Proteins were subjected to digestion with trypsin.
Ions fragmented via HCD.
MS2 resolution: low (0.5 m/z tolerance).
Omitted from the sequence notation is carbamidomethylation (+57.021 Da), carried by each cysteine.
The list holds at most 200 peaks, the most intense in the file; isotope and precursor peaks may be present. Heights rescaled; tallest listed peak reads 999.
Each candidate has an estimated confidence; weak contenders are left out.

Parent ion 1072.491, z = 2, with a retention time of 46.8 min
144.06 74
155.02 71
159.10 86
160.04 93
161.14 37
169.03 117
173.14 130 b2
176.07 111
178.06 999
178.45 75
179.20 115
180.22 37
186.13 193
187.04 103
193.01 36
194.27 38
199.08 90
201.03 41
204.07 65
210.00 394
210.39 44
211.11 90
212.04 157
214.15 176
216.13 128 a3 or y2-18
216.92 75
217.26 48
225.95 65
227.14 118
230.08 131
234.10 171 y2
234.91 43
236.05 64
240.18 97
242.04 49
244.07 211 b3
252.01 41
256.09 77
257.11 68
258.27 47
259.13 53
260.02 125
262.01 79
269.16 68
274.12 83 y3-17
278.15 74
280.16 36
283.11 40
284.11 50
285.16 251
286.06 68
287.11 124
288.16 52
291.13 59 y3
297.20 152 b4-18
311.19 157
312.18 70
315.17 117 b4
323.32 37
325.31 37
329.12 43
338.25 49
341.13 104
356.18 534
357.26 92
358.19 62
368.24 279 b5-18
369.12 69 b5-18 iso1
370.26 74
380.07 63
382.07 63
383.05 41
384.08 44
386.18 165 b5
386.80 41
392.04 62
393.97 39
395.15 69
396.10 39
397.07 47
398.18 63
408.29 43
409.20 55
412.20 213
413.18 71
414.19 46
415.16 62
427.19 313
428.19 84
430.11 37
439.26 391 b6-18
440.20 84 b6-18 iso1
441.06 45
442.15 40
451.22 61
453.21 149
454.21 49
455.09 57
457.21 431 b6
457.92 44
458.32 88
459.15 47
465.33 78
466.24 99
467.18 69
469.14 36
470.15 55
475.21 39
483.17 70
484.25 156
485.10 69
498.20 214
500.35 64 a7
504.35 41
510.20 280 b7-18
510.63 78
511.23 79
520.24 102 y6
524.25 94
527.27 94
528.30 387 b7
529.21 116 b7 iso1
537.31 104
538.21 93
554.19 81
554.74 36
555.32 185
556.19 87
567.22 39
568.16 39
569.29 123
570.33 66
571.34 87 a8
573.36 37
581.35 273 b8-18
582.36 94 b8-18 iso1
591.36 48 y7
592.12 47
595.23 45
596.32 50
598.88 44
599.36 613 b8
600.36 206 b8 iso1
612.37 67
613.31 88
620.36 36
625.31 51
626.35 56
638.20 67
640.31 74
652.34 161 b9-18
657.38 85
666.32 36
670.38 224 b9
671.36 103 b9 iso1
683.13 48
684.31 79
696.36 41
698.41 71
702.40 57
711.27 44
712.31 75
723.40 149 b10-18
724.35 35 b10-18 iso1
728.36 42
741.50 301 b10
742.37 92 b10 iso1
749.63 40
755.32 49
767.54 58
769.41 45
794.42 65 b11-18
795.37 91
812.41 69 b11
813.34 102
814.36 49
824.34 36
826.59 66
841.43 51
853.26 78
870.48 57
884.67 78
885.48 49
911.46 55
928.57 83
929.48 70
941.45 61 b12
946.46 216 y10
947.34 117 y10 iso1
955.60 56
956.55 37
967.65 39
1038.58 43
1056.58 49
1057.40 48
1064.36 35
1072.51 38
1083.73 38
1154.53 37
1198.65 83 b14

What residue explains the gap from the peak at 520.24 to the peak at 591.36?
With a residue mass of 71.04, alanine (A) matches the gap of 71.12.

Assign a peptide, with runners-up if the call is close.
TAAAAAAAAAAEQEPEEAGATGQS
Certainty: firm, 99%

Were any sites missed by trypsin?
No, none.

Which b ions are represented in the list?
b2, b3, b4, b5, b6, b7, b8, b9, b10, b11, b12 and b14.